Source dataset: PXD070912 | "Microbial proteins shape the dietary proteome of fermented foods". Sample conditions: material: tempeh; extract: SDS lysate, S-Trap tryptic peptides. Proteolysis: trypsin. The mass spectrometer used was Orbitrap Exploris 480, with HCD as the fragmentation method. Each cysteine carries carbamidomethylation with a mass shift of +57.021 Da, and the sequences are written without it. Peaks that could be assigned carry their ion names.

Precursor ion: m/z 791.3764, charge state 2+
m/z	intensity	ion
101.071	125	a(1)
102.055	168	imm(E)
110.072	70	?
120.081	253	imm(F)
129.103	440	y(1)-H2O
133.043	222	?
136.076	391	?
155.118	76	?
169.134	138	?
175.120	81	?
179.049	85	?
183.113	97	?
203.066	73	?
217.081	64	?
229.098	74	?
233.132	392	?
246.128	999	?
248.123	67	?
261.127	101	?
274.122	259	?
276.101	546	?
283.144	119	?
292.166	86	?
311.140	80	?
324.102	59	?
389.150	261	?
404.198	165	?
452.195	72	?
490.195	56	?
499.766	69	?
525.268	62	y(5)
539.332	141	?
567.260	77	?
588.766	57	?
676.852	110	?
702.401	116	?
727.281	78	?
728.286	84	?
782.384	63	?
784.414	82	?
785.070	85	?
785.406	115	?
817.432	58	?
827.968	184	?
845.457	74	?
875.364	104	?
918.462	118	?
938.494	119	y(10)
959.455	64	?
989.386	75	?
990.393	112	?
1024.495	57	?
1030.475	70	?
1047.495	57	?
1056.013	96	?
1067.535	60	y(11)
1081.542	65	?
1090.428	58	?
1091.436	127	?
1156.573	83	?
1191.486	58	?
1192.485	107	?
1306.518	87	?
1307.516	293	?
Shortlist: {"QQEEEGGSVLSGFSK": "60%"}